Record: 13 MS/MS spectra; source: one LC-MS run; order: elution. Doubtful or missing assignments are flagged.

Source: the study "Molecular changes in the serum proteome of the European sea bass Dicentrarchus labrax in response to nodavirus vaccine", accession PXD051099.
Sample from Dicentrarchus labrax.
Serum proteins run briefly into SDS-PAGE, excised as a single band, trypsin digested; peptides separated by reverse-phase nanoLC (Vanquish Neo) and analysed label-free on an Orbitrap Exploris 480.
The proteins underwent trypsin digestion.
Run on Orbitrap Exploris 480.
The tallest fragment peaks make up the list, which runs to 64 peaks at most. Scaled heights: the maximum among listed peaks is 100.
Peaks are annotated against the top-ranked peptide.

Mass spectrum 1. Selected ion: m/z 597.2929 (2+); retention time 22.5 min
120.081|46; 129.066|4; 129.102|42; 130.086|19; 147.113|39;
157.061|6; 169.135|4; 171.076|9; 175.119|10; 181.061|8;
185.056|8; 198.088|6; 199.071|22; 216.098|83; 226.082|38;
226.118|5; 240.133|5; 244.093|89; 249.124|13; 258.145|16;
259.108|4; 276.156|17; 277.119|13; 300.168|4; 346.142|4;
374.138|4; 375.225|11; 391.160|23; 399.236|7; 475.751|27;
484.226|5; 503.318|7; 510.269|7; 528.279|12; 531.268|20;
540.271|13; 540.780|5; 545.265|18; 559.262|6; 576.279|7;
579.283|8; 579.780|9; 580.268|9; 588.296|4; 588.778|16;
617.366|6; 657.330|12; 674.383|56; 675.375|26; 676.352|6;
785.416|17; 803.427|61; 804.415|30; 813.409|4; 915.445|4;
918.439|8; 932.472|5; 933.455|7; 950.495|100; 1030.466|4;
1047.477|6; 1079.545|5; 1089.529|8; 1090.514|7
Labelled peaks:
- 120.081: imm F
- 129.102: y1-H2O
- 130.086: y1-NH3
- 147.113: y1
- 216.098: a2
- 226.082: b2-H2O
- 244.093: b2
- 249.124: EF-CO internal
- 258.145: y2-H2O
- 259.108: EF-H2O internal
- 276.156: y2
- 277.119: EF internal
- 300.168: GNK internal
- 374.138: b3-NH3
- 375.225: y3
- 391.160: b3
- 399.236: GNKV internal
- 475.751: y8^2
- 503.318: y4
- 531.268: y9-H2O^2
- 540.271: y9^2
- 588.296: precursor-H2O^2
- 588.778: precursor-NH3^2
- 617.366: y5
- 674.383: y6
- 785.416: y7-H2O
- 803.427: y7
- 918.439: b8
- 932.472: y8-H2O
- 933.455: y8-NH3
- 950.495: y8
- 1047.477: b9
- 1079.545: y9
Best candidate: NEFEGNKVEK
Confidence in the match: 99%
PTMs: none
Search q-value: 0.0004
Observed mass: 1192.571 Da

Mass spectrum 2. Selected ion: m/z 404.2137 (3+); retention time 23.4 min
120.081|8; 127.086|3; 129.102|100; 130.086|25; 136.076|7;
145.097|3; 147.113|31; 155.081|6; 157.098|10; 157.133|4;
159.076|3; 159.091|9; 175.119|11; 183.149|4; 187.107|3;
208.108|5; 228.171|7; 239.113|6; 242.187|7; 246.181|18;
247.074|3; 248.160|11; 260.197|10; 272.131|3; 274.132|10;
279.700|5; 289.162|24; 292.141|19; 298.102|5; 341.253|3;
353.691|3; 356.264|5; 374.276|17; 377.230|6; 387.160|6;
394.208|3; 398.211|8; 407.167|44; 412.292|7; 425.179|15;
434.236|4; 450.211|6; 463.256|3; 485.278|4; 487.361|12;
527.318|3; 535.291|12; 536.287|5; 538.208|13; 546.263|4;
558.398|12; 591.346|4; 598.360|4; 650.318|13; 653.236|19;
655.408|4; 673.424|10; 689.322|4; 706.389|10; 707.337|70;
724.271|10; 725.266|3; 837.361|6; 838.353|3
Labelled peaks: no ion series assigned
Best candidate: none found
Observed mass: 1209.619 Da

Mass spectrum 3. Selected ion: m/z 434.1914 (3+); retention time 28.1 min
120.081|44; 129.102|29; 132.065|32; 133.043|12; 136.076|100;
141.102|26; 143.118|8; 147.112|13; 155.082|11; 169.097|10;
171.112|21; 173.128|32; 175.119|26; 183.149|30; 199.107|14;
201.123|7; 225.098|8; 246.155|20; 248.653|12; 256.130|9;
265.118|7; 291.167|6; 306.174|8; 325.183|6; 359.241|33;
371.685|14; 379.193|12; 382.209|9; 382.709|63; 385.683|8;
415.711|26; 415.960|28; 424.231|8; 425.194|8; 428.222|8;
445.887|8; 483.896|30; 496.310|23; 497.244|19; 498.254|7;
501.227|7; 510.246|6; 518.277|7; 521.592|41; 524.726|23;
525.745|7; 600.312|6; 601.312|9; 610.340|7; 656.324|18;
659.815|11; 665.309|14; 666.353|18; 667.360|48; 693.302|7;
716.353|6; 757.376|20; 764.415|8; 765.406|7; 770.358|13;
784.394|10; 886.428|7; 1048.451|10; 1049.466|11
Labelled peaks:
- 136.076: imm Y
- 225.098: b2
- 385.683: b6^2
- 510.246: b4
- 524.726: b8^2
- 770.358: b6
- 1048.451: b8
Best candidate: SHREPYYDYA
Confidence in the match: 40%
Observed mass: 1299.552 Da

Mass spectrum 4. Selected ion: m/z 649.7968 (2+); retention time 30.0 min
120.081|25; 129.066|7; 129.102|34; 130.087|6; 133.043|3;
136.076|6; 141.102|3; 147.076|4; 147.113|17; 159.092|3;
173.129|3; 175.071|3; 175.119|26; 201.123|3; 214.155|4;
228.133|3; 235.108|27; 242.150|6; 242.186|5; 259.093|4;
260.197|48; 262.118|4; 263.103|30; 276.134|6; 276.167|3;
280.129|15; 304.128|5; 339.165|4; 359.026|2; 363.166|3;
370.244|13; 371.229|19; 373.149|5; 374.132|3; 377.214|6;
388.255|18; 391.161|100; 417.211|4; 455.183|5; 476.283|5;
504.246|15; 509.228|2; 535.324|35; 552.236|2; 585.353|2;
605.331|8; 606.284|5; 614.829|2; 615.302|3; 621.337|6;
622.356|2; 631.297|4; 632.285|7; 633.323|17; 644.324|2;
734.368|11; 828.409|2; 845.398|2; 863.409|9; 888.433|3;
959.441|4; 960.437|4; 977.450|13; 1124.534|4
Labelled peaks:
- 120.081: imm F
- 147.076: a2
- 175.071: b2
- 175.119: y1
- 276.167: y2
- 304.128: b3-H2O
- 373.149: FNE-H2O internal
- 377.214: y3
- 391.161: FNE internal
- 476.283: y4
- 605.331: y5
- 606.284: y10^2
- 734.368: y6
- 845.398: y7-H2O
- 863.409: y7
- 959.441: y8-H2O
- 960.437: y8-NH3
- 977.450: y8
- 1124.534: y9
Best candidate: SSFNEEEVTTR
Confidence in the match: 99%
PTMs: none
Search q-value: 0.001
Observed mass: 1297.579 Da

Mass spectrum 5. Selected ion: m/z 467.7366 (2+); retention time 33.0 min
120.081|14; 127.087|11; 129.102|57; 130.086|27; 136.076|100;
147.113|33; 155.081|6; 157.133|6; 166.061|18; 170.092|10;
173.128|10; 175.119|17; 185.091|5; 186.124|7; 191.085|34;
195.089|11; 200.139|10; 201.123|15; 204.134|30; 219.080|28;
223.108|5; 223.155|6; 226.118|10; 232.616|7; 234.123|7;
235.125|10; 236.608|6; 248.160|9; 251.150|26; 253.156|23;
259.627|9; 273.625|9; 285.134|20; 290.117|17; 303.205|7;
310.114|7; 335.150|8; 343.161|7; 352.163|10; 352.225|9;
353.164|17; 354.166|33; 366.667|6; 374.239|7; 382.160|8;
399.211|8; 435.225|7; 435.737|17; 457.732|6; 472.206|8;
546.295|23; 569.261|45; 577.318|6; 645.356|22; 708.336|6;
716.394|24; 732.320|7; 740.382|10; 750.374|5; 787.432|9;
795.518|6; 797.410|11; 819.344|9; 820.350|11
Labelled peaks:
- 129.102: y1-H2O
- 130.086: y1-NH3
- 147.113: y1
- 155.081: b2-CH4SO
- 186.124: y2-H2O
- 191.085: a2
- 204.134: y2
- 219.080: b2
- 226.118: b3-CH4SO
- 290.117: b3
- 303.205: y3
- 343.161: AVGD internal
- 374.239: y4
- 435.737: precursor-CH4SO^2
- 645.356: y7
- 716.394: y8
- 787.432: y9
Best candidate: M(+15.99)AAVGDAVGK
Confidence in the match: 99%
PTMs: oxidation on M1
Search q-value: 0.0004
Observed mass: 933.459 Da

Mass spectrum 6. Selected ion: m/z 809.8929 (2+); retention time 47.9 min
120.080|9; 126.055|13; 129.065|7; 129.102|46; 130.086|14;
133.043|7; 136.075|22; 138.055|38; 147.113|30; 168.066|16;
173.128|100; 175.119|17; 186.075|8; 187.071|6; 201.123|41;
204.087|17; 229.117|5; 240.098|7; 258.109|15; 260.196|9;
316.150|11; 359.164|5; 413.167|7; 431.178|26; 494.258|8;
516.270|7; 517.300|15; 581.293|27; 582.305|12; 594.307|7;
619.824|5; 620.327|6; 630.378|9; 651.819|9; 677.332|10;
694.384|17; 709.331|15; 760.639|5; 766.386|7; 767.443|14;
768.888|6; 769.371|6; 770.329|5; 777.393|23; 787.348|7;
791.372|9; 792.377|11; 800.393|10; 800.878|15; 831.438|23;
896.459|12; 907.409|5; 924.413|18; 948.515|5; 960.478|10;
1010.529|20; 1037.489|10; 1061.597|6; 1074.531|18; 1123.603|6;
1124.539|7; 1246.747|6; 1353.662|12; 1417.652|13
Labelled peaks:
- 129.102: y1-H2O
- 130.086: y1-NH3
- 147.113: y1
- 173.128: a2
- 201.123: b2
- 229.117: ID internal
- 260.196: y2
- 316.150: b3
- 413.167: b4-H2O
- 431.178: b4
- 494.258: y4
- 517.300: y5-CH4SO
- 581.293: y5
- 594.307: y10^2
- 619.824: y11-CH4SO^2
- 620.327: y11-CH4SO^2 iso1
- 630.378: y6-CH4SO
- 651.819: y11^2
- 677.332: y12-CH4SO^2
- 694.384: y6
- 709.331: y12^2
- 767.443: y7-CH4SO
- 770.329: b7-NH3
- 777.393: precursor-CH4SO^2
- 787.348: b7
- 800.393: precursor-H2O^2
- 800.878: precursor-NH3^2
- 831.438: y7
- 924.413: b8
- 960.478: y8
- 1010.529: y9-CH4SO
- 1037.489: b9
- 1074.531: y9
- 1123.603: y10-CH4SO
- 1124.539: b10
- 1353.662: y12-CH4SO
- 1417.652: y12
Best candidate: SIDDLNEHISSM(+15.99)LK via the M+1 peak
Confidence in the match: 99%
PTMs: oxidation on M12
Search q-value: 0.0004
Observed mass: 1617.771 Da (M+1 peak)

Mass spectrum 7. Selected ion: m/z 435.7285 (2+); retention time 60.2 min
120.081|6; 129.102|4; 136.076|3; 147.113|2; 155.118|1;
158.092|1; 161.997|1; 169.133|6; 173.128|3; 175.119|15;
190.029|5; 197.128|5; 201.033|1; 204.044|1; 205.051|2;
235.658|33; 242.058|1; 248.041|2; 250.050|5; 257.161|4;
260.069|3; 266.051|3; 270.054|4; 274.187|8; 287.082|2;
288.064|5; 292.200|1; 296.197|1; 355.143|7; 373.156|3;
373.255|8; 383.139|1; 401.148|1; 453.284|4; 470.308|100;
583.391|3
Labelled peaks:
- 158.092: y1-NH3
- 169.133: PV-CO internal
- 175.119: y1
- 197.128: PV internal
- 201.033: b2
- 235.658: y4^2
- 257.161: y2-NH3
- 260.069: a3
- 270.054: b3-H2O
- 274.187: y2
- 288.064: b3
- 292.200: y5^2
- 296.197: PVV internal
- 373.156: a4
- 373.255: y3
- 383.139: b4-H2O
- 401.148: b4
- 453.284: y4-NH3
- 470.308: y4
- 583.391: y5
Best candidate: C(+39.99)GSLPVVR
Confidence in the match: 75%
Observed mass: 869.442 Da

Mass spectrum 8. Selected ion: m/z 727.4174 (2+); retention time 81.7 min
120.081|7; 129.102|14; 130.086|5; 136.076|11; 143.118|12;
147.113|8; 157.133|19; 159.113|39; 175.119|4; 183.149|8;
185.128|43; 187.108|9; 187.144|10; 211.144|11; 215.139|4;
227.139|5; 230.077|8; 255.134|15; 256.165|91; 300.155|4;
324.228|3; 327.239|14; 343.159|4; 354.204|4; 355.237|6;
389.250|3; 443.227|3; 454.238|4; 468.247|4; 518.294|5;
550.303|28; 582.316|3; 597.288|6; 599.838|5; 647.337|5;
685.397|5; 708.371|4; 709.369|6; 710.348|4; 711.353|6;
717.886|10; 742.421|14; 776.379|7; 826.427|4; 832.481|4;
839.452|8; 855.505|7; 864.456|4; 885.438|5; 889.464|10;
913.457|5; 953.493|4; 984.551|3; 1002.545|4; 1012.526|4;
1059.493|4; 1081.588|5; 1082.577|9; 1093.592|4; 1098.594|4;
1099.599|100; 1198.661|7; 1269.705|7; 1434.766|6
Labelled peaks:
- 129.102: y1-H2O
- 130.086: y1-NH3
- 147.113: y1
- 157.133: a2
- 183.149: PL-CO internal
- 185.128: b2
- 211.144: PL internal
- 256.165: b3
- 324.228: PLL internal
- 327.239: a4
- 355.237: b4
- 389.250: y3
- 518.294: y4
- 550.303: y9^2
- 582.316: PLLEE internal
- 599.838: y10^2
- 647.337: y5
- 711.353: PLLEEE internal
- 776.379: y6
- 889.464: y7
- 1002.545: y8
- 1081.588: y9-H2O
- 1082.577: y9-NH3
- 1099.599: y9
- 1198.661: y10
- 1269.705: y11
Best candidate: ALAVPLLEEEKNK
Confidence in the match: 99%
PTMs: none
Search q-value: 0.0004
Observed mass: 1452.820 Da

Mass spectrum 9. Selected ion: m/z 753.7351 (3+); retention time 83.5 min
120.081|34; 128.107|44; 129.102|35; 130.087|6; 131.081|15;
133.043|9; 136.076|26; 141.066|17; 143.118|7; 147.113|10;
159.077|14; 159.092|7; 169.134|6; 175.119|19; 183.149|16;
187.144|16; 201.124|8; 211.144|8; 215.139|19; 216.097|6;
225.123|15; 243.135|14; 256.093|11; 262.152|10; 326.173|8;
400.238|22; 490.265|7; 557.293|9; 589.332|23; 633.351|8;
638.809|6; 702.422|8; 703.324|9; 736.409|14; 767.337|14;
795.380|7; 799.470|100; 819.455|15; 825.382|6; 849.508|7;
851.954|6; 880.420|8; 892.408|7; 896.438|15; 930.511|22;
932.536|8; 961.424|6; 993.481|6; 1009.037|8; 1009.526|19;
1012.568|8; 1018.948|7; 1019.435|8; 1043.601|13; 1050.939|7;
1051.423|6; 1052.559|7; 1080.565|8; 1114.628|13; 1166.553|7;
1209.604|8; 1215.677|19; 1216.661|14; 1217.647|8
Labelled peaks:
- 128.107: a1
- 175.119: y1
- 183.149: PI-CO internal
- 211.144: PI internal
- 215.139: a2
- 216.097: TN internal
- 225.123: b2-H2O
- 243.135: b2
- 326.173: b3-H2O
- 400.238: y7^2
- 490.265: y4
- 557.293: b5
- 589.332: y5
- 702.422: y6
- 799.470: y7
- 851.954: y15^2
- 930.511: y8
- 1009.037: y18^2
- 1043.601: y9
- 1052.559: y19^2
- 1114.628: y10
- 1215.677: y11
Best candidate: (+42.01)-ISTNVEETKTALMPIVESVR
Confidence in the match: 85%
PTMs: acetylation on the N-terminus
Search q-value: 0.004
Observed mass: 2258.183 Da

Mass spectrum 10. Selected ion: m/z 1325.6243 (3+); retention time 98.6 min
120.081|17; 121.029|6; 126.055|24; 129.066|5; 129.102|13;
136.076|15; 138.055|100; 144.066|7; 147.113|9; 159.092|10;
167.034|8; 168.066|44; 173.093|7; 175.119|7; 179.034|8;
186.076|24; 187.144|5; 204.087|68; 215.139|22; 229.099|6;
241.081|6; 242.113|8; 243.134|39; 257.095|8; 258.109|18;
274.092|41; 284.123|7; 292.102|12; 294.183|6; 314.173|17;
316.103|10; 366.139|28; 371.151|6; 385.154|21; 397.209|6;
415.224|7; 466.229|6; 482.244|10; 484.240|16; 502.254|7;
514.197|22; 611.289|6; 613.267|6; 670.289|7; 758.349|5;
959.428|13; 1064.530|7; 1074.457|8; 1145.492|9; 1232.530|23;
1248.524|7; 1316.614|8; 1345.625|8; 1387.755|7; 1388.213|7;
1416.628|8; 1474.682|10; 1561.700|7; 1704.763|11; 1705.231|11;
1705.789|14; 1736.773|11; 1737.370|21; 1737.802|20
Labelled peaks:
- 120.081: imm F
- 129.102: y1-H2O
- 147.113: y1
- 215.139: a2
- 243.134: b2
- 294.183: y2
- 314.173: b3
- 397.209: b4-H2O
- 415.224: b4
- 482.244: y4
- 484.240: b5-H2O
- 502.254: b5
- 611.289: y5
- 758.349: y6
- 959.428: y8
- 1074.457: y9
- 1145.492: y10
- 1232.530: y11
- 1345.625: y12
- 1704.763: y15
- 1737.802: b33-H2O^2
Best candidate: IEATSPFGLNIALEHTGM(+15.99)SGINTEEISADSNFEGMFK via the M+1 peak
Confidence in the match: 70%
Lower-ranked matches: IEATSPFGLNIALEH(+15.99)TGMSGINTEEISADSNFEGMFK via the M+1 peak, 10%; IEATSPFGLNIALEHTGM(+15.99)SGIN(+0.98)TEEISADSNFEGMFK, 5%
Observed mass: 3973.851 Da (M+1 peak)

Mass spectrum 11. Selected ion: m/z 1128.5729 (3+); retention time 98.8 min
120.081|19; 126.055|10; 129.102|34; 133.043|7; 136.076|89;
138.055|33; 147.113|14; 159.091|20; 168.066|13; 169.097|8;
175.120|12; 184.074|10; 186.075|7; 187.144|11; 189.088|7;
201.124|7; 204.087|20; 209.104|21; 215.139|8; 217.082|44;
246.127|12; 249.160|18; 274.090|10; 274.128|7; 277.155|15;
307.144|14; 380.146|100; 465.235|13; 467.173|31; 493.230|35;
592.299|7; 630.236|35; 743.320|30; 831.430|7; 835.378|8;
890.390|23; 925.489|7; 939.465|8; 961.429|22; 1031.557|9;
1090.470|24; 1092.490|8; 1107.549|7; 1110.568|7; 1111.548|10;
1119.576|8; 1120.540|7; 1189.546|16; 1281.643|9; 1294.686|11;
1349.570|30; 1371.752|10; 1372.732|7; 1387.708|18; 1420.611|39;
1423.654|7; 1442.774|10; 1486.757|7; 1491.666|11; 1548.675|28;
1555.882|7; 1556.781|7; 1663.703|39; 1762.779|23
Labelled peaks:
- 120.081: imm F
- 129.102: y1-H2O
- 147.113: y1
- 209.104: b2
- 277.155: y2-NH3
- 831.430: y7
- 939.465: b10
- 1031.557: y9
- 1111.548: b24-NH3^2
- 1281.643: b14
- 1371.752: y13
- 1442.774: y14
- 1555.882: y15
Best candidate: AHGATIM(+15.99)AAVGDAVGKMDDLAGGLISLSELHAFK via the M+1 peak
Confidence in the match: 90%
PTMs: oxidation on M7
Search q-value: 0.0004
Observed mass: 3382.697 Da (M+1 peak)

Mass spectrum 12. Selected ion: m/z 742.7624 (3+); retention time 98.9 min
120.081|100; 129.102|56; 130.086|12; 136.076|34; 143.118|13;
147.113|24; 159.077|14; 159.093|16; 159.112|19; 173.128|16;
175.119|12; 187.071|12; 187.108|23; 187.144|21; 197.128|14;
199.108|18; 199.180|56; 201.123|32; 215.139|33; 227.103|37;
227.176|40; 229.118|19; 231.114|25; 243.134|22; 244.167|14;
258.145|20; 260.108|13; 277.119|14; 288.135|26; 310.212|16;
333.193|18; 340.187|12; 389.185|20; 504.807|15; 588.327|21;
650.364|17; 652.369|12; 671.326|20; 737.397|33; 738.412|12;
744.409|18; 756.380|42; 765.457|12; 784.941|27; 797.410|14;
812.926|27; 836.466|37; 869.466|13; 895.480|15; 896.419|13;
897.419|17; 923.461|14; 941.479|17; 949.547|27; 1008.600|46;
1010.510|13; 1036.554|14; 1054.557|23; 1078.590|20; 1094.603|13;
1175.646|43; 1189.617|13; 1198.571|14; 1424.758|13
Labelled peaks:
- 129.102: y1-H2O
- 130.086: y1-NH3
- 147.113: y1
- 159.093: imm W
- 199.180: a2
- 227.176: b2
- 1189.617: y9
Best candidate: IILTIIELQNEIW(+15.99)DLQKK
Confidence in the match: 35%
Observed mass: 2225.265 Da

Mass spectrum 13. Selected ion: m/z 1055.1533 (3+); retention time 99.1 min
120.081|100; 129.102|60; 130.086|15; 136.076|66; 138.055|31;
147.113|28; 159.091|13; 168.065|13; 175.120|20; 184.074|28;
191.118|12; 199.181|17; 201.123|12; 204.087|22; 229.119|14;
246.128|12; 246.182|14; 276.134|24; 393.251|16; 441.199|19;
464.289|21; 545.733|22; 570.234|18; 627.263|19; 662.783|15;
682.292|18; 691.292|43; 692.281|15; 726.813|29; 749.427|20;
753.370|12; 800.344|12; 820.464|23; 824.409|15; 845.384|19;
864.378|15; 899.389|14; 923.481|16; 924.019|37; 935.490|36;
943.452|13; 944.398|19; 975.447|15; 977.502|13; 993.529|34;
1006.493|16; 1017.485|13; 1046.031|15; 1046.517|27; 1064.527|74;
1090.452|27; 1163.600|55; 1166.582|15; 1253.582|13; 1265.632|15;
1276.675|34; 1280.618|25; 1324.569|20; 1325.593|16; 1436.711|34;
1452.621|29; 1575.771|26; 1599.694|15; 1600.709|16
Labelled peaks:
- 120.081: imm F
- 129.102: y1-H2O
- 130.086: y1-NH3
- 136.076: imm Y
- 147.113: y1
- 201.123: VE-CO internal
- 229.119: VE internal
- 246.182: y2
- 276.134: FQ internal
- 393.251: y3
- 464.289: y4
- 545.733: b8^2
- 627.263: b9^2
- 662.783: b10^2
- 682.292: b11-H2O^2
- 691.292: b11^2
- 726.813: b12^2
- 749.427: y7
- 800.344: b13^2
- 820.464: y8
- 864.378: b14^2
- 935.490: y9
- 944.398: b15^2
- 975.447: b7
- 1046.517: y10-H2O
- 1064.527: y10
- 1090.452: b8
- 1163.600: y11
- 1276.675: y12
- 1324.569: b10
- 1436.711: y13
- 1452.621: b12
- 1599.694: b13
- 1600.709: b13 iso1
Best candidate: (+42.01)-SHREPYYDYAGAFQC(+57.02)LVEDAGEVAFVK
Confidence in the match: 35%
Observed mass: 3162.438 Da